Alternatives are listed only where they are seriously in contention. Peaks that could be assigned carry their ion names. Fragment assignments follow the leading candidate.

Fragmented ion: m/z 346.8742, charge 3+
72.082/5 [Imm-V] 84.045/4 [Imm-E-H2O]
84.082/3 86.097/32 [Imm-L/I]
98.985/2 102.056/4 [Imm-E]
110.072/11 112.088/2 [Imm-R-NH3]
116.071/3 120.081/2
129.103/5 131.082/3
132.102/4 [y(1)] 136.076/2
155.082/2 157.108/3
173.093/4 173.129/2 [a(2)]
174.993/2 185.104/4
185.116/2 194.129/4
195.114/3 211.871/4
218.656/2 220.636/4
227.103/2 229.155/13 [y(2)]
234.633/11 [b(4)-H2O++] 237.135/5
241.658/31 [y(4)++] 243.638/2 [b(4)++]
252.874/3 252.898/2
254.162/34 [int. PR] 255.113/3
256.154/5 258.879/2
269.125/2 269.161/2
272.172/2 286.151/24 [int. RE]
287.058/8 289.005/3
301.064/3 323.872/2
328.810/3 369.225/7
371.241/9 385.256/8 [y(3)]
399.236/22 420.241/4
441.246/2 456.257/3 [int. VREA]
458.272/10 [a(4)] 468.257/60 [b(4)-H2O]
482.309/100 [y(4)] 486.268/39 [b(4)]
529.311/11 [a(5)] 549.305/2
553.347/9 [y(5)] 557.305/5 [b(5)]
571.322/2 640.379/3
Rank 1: TVREAPRPL
Estimated confidence: almost certain, 99%
Mods: none
Cleavages seen: 5 of 8
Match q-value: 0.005
Protein match: HEAT repeat-containing protein 4 (HEATR4, Q86WZ0)
Residues: 156-164
Taxon: Homo sapiens
Order not fixed by the main ion series: T1-E4

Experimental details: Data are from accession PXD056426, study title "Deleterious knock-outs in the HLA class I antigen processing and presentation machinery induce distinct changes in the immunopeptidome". The sample analysed here came from Homo sapiens. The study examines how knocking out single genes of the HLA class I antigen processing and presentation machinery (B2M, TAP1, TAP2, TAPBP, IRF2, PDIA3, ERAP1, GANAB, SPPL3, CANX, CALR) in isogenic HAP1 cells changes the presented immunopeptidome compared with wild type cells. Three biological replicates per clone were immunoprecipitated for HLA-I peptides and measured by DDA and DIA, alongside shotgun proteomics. Experimental condition: strain: HAP1; material: cultured cells; extract: HLA class I immunopeptides (W6/32 immunoprecipitation). Which protease was used? None; the peptides were measured undigested. Spectra from Q Exactive HF, fragmentation method HCD.